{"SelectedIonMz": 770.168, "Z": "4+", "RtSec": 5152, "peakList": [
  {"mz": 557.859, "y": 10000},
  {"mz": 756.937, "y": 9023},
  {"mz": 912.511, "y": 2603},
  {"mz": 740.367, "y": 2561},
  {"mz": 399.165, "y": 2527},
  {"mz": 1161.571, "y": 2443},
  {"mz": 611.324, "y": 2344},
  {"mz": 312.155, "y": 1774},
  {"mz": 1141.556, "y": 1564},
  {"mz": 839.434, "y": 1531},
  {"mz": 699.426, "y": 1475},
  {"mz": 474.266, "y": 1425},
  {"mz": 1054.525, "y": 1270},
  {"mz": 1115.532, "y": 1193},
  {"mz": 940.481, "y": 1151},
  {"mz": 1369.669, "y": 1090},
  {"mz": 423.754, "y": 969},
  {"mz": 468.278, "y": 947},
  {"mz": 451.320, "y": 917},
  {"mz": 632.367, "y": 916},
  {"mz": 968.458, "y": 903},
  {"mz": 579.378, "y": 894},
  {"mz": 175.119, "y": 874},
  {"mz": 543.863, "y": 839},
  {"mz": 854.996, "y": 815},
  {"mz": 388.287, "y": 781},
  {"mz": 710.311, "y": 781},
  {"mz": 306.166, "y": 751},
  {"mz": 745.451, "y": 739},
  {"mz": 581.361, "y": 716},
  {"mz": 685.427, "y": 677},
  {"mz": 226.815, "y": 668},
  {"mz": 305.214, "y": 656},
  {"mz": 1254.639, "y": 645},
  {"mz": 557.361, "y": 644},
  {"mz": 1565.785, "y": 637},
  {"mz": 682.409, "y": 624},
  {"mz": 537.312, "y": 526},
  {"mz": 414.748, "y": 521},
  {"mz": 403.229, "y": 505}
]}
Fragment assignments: 175.119 y1 +R, 403.229 y3 +ID, 474.266 y4 +A, 611.324 y5 +H, 306.166 y5++, 740.367 y6 +E, 839.434 y7 +V, 940.481 y8 +T, 1054.525 y9 +N, 1141.556 y10 +S, 1254.639 y11 +L, 1369.669 y12 +D, 1565.785 y14 +PV, 468.278 b1 +(tmtpro)-Y, 581.361 b2 +L, 682.409 b3 +T, 557.859 b4++ +K(tmtpro), 699.426 b6++ +PW, 756.937 b7++ +D, 854.996 b9++ +PV, 912.511 b10++ +D, 312.155 internal-DPV, 399.165 internal-PWD, 710.311 internal-PWDPVD, 305.214 whole tag
Interpretation: (tmtpro)-YLTK(tmtpro)PWDPVDLSNTVEHAIDR, probability 99%
Calculated mass: 3076.6479 Da; Backbone bonds with an ion: 17 of 20; Protein match: histidine kinase (asgA, Q6MI65); Stretches of unproven order: P5-W6, P8-V9, I19-D20

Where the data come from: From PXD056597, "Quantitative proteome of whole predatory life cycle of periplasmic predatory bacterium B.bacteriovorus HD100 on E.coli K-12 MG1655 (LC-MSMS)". Sample species: Bdellovibrio bacteriovorus HD100. Sample details: strain: HD100 and K-12 MG1655; material: cell pellet; genotype: wild type; medium: Ca/HEPES buffer. Proteins were cut into peptides with trypsin. Measurements were performed with Orbitrap Fusion Lumos as the instrument.